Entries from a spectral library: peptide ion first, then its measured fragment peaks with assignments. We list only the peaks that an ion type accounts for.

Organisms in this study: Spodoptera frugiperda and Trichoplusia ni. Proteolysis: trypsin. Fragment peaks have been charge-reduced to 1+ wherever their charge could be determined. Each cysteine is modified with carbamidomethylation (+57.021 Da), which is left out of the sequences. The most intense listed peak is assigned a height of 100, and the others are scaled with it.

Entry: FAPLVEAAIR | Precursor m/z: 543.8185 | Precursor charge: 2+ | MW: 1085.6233
Product m/z	abundance	ion
120.0811	35	Imm-F
175.1189	13	y1
183.1497	31	PL-CO internal
191.1182	14	a2
211.1448	22	PL internal
219.1146	3	b2
229.1202	3	VE internal
430.2783	3	y4
559.3199	27	y5
658.3903	83	y6
771.4727	36	y7
868.5272	100	y8
END
Assignment confidence: very high

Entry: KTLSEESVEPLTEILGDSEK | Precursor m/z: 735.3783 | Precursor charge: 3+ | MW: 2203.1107
Product m/z	abundance	ion
129.1023	10	y1-H2O
147.1122	7	y1
231.0974	8	y4-NH3++
294.1832	10	PLT-H2O internal
312.1909	6	PLT internal
363.1879	9	y3
441.2359	8	EPLT internal
535.2355	45	y5
601.3282	8	y11++
648.3218	41	y6
757.3720	11	b7-H2O
761.3967	27	y7
775.3847	30	b7
856.4404	12	b8-H2O
874.4550	13	b8
890.4526	13	y8
991.5001	79	y9
1003.4989	100	b9
1201.6268	33	y11
END
Assignment confidence: very high